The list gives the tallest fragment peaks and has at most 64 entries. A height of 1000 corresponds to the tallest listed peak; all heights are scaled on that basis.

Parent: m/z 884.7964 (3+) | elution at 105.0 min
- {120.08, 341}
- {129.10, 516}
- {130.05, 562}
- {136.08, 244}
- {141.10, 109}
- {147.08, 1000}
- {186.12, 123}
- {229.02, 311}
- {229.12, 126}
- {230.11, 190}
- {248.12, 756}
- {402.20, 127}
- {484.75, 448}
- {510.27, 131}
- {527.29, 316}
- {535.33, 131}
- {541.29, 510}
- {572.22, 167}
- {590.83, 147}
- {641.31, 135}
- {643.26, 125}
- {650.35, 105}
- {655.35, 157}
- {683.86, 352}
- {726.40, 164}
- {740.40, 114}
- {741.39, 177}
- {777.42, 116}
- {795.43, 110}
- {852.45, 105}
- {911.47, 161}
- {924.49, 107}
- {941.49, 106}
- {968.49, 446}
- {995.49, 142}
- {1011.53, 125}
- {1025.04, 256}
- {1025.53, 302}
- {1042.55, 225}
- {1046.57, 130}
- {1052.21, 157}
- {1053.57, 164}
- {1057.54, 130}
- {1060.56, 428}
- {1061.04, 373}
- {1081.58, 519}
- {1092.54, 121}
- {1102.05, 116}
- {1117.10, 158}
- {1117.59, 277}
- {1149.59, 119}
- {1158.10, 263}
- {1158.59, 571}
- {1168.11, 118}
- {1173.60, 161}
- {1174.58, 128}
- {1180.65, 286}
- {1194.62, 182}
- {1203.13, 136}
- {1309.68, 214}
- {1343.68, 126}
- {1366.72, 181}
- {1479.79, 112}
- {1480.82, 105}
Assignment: [Carbamidomethyl]-KVIHDNFGIVEGLMTTVHAITATQ (low) or KVIH[Carbamidomethyl]DNFGIVEGLMTTVHAITATQ (very low) or K[Carbamidomethyl]VIHDNFGIVEGLMTTVHAITATQ (very low)
Too few site-determining ions to place the modification firmly.
From protein: Glyceraldehyde-3-phosphate dehydrogenase (GAPDH, P04406)
Protein positions: 162-185
Measured neutral mass: 2651.367 Da
Labelled peaks (first sequence):
- {120.08, 341} "imm(F)"
- {129.10, 516} "?"
- {130.05, 562} "y1-NH3+"
- {136.08, 244} "?"
- {141.10, 109} "?"
- {147.08, 1000} "y1+"
- {186.12, 123} "b1+"
- {229.02, 311} "?"
- {229.12, 126} "internal VE"
- {230.11, 190} "y2-H2O+"
- {248.12, 756} "y2+"
- {402.20, 127} "y4-H2O+"
- {484.75, 448} "b8++"
- {510.27, 131} "?"
- {527.29, 316} "?"
- {535.33, 131} "b4+"
- {541.29, 510} "b9++"
- {572.22, 167} "?"
- {590.83, 147} "b10++"
- {641.31, 135} "?"
- {643.26, 125} "?"
- {650.35, 105} "b5+"
- {655.35, 157} "b11++"
- {683.86, 352} "b12++"
- {726.40, 164} "?"
- {740.40, 114} "b13++"
- {741.39, 177} "y7+"
- {777.42, 116} "?"
- {795.43, 110} "?"
- {852.45, 105} "?"
- {911.47, 161} "b7+"
- {924.49, 107} "y9-NH3+"
- {941.49, 106} "y9+"
- {968.49, 446} "b8+"
- {995.49, 142} "?"
- {1011.53, 125} "?"
- {1025.04, 256} "b18++"
- {1025.53, 302} "y10-NH3+"
- {1042.55, 225} "y10+"
- {1046.57, 130} "?"
- {1052.21, 157} "?"
- {1053.57, 164} "a9+"
- {1057.54, 130} "?"
- {1060.56, 428} "b19++"
- {1061.04, 373} "?"
- {1081.58, 519} "b9+"
- {1092.54, 121} "?"
- {1102.05, 116} "?"
- {1117.10, 158} "b20++"
- {1117.59, 277} "b20++ isotope"
- {1149.59, 119} "?"
- {1158.10, 263} "?"
- {1158.59, 571} "b21-H2O++"
- {1168.11, 118} "?"
- {1173.60, 161} "y11+"
- {1174.58, 128} "?"
- {1180.65, 286} "b10+"
- {1194.62, 182} "b22-NH3++"
- {1203.13, 136} "b22++"
- {1309.68, 214} "b11+"
- {1343.68, 126} "y13+"
- {1366.72, 181} "b12+"
- {1479.79, 112} "b13+"
- {1480.82, 105} "?"

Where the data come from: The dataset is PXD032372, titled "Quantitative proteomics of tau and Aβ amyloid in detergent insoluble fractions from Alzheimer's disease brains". Sampled organism(s): Homo sapiens. The sample: material: frontal cortex; clinical group: Alzheimer's disease. Enzymatic digestion was performed using Lys-N. Instrument: Orbitrap Eclipse, HCD.